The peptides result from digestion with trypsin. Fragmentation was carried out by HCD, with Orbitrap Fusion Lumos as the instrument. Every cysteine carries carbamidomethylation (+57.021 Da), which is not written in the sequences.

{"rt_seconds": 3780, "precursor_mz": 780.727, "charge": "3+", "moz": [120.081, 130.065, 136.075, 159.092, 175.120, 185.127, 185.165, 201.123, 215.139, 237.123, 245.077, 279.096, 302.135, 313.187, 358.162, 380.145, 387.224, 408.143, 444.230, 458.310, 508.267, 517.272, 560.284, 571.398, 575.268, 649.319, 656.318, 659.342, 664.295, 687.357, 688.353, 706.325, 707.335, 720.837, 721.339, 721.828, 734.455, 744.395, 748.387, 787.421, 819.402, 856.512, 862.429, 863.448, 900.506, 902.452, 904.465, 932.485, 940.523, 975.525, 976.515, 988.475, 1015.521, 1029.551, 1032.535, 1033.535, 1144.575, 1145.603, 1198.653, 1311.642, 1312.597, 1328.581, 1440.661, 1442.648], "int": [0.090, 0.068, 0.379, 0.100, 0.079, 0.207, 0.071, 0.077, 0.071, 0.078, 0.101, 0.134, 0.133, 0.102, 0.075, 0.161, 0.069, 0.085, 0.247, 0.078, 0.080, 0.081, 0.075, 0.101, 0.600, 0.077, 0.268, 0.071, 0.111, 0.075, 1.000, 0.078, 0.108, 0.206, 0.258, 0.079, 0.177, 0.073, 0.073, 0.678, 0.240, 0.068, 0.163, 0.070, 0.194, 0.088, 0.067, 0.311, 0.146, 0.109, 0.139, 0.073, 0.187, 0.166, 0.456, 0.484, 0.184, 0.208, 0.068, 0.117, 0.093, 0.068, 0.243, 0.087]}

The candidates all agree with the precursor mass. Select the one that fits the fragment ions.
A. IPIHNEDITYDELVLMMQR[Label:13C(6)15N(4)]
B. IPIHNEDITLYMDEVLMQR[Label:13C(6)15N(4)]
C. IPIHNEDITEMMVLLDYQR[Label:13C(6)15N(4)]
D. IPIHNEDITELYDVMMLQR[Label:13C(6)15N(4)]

A fits best. Count of matched b and y ions: 16 for A, 7 for B, 6 for C and 9 for D.

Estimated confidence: very strong
Interpreted peaks:
ion	m/z
immonium Y	136.075
y1	185.127
internal IT	215.139
internal ED	245.077
internal YD	279.096
y2	313.187
internal EDI	358.162
internal TYD	380.145
internal YDE	408.143
y3	444.230
b9-H2O 2+	508.267
b9 2+	517.272
y4	575.268
b11 2+	656.318
y5	688.353
b12 2+	720.837
b12 2+ isotope	721.339
y6	787.421
b7	819.402
y7	900.506
b8	932.485
b9-H2O	1015.521
y8	1029.551
b9	1033.535
y9	1144.575
b12	1440.661